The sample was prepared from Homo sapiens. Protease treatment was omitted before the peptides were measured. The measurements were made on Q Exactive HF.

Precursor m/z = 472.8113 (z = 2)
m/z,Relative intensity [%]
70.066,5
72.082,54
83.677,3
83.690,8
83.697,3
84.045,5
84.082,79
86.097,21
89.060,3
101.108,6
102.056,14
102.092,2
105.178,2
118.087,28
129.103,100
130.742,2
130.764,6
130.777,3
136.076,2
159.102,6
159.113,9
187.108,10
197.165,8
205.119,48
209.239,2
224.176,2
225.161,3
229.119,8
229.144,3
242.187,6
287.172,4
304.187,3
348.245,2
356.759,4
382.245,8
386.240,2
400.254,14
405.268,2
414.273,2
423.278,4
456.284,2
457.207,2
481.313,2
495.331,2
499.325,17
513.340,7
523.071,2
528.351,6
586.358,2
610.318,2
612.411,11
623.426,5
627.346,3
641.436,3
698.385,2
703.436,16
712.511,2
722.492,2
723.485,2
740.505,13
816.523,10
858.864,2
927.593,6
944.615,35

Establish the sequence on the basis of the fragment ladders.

From precursor m/z 472.8113 and charge 2+, the neutral mass comes to 943.608 Da.

Stepping through the y ions from the C-terminus, beginning from water plus a proton (19.018):
y1 118.087: +99.069 = V
y2 205.119: +87.032 = S
y3 304.187: +99.068 = V
y(n) 703.436: +399.249 = unidentified residues
y(n) 816.523: +113.087 = L/I
Gap from the last y ion to MH+: 128.09 = K

b ions in order from the N-terminus, measured from a proton (1.007):
b2 242.187: +241.180 = possibly K + L/I (order not shown)
b4 400.254: +158.067 = possibly A + S, or G + T (order not shown)
b5 528.351: +128.097 = K
b6 641.436: +113.085 = L/I
b7 740.505: +99.069 = V
(MH+ - H2O) less the final b ion: 186.10 = possibly S + V (order not shown)

These singly charged ions give only part of the sequence: KL[gap 158.067]KLVSV. I and L are not distinguished.

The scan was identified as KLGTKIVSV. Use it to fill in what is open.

158.067 Da is GT, whose residues add up to 158.069.
Total: 943.607 Da calculated, 943.608 Da from the precursor.

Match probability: 99%
Annotation:
72.082 → imm(V)
84.082 → imm(K-NH3)
86.097 → imm(L/I)
101.108 → a1
118.087 → y1
187.108 → y2-H2O
205.119 → y2
224.176 → b2-H2O
225.161 → b2-NH3
242.187 → b2
287.172 → int. GTK
304.187 → y3
382.245 → b4-H2O
400.254 → b4
405.268 → b8-H2O++
414.273 → b8++
528.351 → b5
623.426 → b6-H2O
641.436 → b6
703.436 → y7
712.511 → a7
722.492 → b7-H2O
723.485 → b7-NH3
740.505 → b7
816.523 → y8
944.615 → parent